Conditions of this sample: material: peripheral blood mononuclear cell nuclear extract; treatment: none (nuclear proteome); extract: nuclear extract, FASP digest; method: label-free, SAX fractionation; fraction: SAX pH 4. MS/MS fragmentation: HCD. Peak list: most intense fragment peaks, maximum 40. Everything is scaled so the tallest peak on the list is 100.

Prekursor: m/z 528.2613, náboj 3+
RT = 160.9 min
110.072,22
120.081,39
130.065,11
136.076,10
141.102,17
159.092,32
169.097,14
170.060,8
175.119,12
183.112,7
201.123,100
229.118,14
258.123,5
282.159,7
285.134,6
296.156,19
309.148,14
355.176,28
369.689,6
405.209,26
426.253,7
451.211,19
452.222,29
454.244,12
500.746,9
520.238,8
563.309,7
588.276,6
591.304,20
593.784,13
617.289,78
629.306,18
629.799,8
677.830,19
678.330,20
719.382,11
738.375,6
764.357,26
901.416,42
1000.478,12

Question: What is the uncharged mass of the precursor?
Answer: Neutral mass: 1581.762 Da; formula: (m/z − 1.00728) × 3.

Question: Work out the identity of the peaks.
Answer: 110.072 -> Imm-H, 120.081 -> Imm-F, 141.102 -> int PA-CO, 159.092 -> Imm-W, 169.097 -> int PA, 175.119 -> y1, 201.123 -> a2, 229.118 -> b2, 258.123 -> int AW, 285.134 -> int HF, 309.148 -> y5++, 355.176 -> int PAW, 405.209 -> y3, 451.211 -> y7++, 452.222 -> y11+++, 454.244 -> int PAWV, 500.746 -> y8++, 520.238 -> y4, 591.304 -> int PAWVH, 593.784 -> y9++, 617.289 -> y5, 629.306 -> y10++, 677.830 -> y11++, 678.330 -> y11++ 13C, 738.375 -> int PAWVHF, 764.357 -> y6, 901.416 -> y7, 1000.478 -> y8

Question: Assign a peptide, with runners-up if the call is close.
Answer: DLPAWVHFPDTER
Probability correct: 0.99